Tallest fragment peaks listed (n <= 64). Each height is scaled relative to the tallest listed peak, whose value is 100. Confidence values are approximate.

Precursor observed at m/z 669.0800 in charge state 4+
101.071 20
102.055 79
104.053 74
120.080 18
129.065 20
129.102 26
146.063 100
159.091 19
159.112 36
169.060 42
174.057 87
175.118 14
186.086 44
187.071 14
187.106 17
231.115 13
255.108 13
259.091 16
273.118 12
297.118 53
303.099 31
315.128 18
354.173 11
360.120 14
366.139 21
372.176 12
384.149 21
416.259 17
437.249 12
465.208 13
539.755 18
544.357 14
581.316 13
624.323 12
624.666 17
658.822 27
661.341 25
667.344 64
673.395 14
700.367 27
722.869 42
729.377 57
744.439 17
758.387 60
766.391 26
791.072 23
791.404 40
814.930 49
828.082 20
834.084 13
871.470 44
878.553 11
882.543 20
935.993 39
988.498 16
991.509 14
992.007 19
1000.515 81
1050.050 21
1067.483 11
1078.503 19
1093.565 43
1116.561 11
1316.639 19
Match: (+42.01)-MEGQSVEELLAKAEQDEAEKLQR 99%
Modifications: acetylation on the N-terminus
Elemental formula: C111H185N31O43S
Monoisotopic mass: 2672.2963 Da
Error: -2.0 ppm
Explained intensity: 81%
Protein's organism: Homo sapiens
Observed mass: 2672.291 Da
Residues whose order the peaks leave open: A13-E14, D16-E17, L21-Q22
Fragment matches: 175.118 y1; 416.259 y3; 544.357 y4; 673.395 y5; 744.439 y6; 988.498 y8; 1116.561 y9; 1316.639 y11; 658.822 y11^2; 722.869 y12^2; 758.387 y13^2; 814.930 y14^2; 871.470 y15^2; 581.316 y15^3; 935.993 y16^2; 1000.515 y17^2; 667.344 y17^3; 1050.050 y18^2; 700.367 y18^3; 1093.565 y19^2; 729.377 y19^3; 791.072 y21^3; 834.084 y22^3; 174.057 b1; 303.099 b2; 360.120 b3; 991.509 y17-H2O^2; 992.007 y17-NH3^2; 146.063 a1; 159.112 internal SV-CO; 169.060 internal EG-H2O; 186.086 internal GQ; 187.071 internal EG; 187.106 internal SV; 255.108 internal GQS-H2O; 259.091 internal EE; 273.118 internal GQS; 297.118 internal EGQ-H2O; 315.128 internal EGQ; 372.176 internal EEL; 101.071 imm. Q; 102.055 imm. E; 104.053 imm. M; 791.404 y21^3 M+1

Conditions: Sample source (organism): Homo sapiens. enzyme=trypsin. Fragmentation method: HCD.